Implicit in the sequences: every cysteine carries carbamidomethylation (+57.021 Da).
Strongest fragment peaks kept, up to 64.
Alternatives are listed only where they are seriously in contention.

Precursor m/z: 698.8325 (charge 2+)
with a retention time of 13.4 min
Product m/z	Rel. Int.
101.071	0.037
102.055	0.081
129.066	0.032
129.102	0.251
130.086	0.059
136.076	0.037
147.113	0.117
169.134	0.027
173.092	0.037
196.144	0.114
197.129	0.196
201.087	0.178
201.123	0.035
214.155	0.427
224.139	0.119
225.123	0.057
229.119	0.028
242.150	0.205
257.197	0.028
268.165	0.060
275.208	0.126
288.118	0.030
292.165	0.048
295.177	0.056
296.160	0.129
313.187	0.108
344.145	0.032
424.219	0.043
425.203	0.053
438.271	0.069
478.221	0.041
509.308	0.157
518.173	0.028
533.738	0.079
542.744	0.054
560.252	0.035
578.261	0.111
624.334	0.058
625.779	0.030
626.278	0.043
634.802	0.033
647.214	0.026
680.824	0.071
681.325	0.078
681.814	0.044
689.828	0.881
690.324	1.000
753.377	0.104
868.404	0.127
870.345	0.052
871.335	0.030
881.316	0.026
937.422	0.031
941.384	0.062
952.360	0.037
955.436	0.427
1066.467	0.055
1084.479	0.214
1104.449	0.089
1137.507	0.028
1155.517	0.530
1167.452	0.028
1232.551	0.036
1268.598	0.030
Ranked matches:
  QLAESDEDAYKK - confident
Mods: none
Formula: C59H93N15O24
Share of listed intensity explained: 88%
Cleavages seen: 11 of 11
From protein: Large ribosomal subunit protein uL18 (NEZAVI_LOCUS10697, A0A9P0HGZ5)
Species: Nezara viridula
Measured neutral mass: 1395.650 Da
What each peak is: a1 at 101.071; E immonium at 102.055; y1-H2O at 129.102; y1-NH3 at 130.086; Y immonium at 136.076; y1 at 147.113; int. AE-CO at 173.092; int. AE at 201.087; a2 at 214.155; b2-H2O at 224.139; b2-NH3 at 225.123; b2 at 242.150; y2-H2O at 257.197; y2 at 275.208; int. AES at 288.118; int. YK at 292.165; b3-H2O at 295.177; b3-NH3 at 296.160; b3 at 313.187; b4-H2O at 424.219; b4-NH3 at 425.203; y3 at 438.271; y8 2+ at 478.221; y4 at 509.308; y9-H2O 2+ at 533.738; y9 2+ at 542.744; y10 2+ at 578.261; y5 at 624.334; b11 2+ at 625.779; b6-H2O at 626.278; y11 2+ at 634.802; prec-H2O 2+ at 689.828; prec-NH3 2+ at 690.324; y6 at 753.377; y7 at 868.404; b8-H2O at 870.345; b8-NH3 at 871.335; y8-H2O at 937.422; b9-H2O at 941.384; y8 at 955.436; y9-H2O at 1066.467; y9 at 1084.479; b10-H2O at 1104.449; y10-H2O at 1137.507; y10 at 1155.517; b11-H2O at 1232.551; y11 at 1268.598

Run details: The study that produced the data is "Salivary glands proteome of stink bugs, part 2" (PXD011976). The sample was taken from Nezara viridula. Experimental condition: material: salivary glands; sex and stage: mature female; extract: soluble protein extract, trypsin digest. Digestion protease: trypsin. Acquisition instrument: Q Exactive Plus.